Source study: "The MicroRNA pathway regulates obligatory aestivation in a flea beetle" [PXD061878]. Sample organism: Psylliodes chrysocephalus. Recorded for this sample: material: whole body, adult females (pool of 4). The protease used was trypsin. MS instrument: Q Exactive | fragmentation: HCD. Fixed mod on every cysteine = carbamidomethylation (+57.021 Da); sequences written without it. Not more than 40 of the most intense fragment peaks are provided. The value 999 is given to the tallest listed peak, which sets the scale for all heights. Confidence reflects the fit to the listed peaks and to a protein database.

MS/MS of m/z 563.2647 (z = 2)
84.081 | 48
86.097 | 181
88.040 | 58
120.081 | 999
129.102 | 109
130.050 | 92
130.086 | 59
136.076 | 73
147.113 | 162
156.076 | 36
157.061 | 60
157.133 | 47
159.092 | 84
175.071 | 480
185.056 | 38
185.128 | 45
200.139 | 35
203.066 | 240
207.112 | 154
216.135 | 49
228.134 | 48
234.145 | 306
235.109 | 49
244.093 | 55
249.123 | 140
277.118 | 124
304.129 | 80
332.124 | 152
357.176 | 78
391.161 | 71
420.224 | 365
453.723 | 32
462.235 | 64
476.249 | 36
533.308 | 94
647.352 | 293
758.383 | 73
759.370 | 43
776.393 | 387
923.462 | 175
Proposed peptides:
1) DSFENIWSK (0.99)
PTMs: none | Elemental formula: C51H72N12O17 | Explained intensity: 92% | Stretches of unproven order: D1-S2
Annotation: y(1) at 147.113, y(2) at 234.145, y(3) at 420.224, y(4) at 533.308, y(5) at 647.352, y(6) at 776.393, y(7) at 923.462, y(7)²⁺ at 462.235, b(2) at 203.066, y(1)-H2O at 129.102, y(1)-NH3 at 130.086, y(2)-H2O at 216.135, y(6)-H2O at 758.383, y(6)-NH3 at 759.370, y(7)-NH3²⁺ at 453.723, b(2)-H2O at 185.056, b(3)-H2O at 332.124, a(1) at 88.040, a(2) at 175.071, internal-NI-CO at 200.139, internal-SF-CO at 207.112, internal-NI at 228.134, internal-SF at 235.109, internal-EN at 244.093, internal-FE-CO at 249.123, internal-FE at 277.118, internal-ENI at 357.176, internal-FEN at 391.161, imm. K-NH3 at 84.081, imm. L/I at 86.097, imm. F at 120.081, imm. W at 159.092